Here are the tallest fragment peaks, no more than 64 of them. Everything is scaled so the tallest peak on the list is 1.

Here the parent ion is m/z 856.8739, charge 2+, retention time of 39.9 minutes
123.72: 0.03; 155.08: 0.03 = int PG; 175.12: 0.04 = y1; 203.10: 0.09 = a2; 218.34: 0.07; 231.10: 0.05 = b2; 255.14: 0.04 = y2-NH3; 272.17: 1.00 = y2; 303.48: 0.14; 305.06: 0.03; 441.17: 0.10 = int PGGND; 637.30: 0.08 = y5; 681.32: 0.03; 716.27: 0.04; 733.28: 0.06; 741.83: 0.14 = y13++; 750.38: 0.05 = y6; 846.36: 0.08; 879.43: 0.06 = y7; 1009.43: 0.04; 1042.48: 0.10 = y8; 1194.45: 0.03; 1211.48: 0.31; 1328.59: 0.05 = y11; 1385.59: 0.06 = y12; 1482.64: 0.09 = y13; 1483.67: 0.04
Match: TEPGGNDYEIYSDPR
Reliability: 0.99
Other possibilities: none close
Elemental formula: C73H105N19O29
Precursor mass error: +0.4 ppm
From protein: Phosphomannomutase (Pmm2, Q9VTZ6)
Protein positions: 218-232
Organism: Drosophila melanogaster
Precursor neutral mass: 1711.733 Da
Stretches of unproven order: T1-E2, G5-D7, Y11-D13

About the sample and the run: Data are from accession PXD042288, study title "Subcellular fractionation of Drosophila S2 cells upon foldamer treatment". Origin (species): Drosophila melanogaster. The study examines how synthetic foldamers that mimic double-stranded DNA affect the chromatin-bound proteome, with a focus on interference with the origin recognition complex. Drosophila cells were grown with 10 µM foldamer or without foldamer for 48 h, then separated into subcellular fractions for proteomic comparison. Proteolysis: trypsin. Fragment spectra were generated by HCD and measured on Q Exactive HF.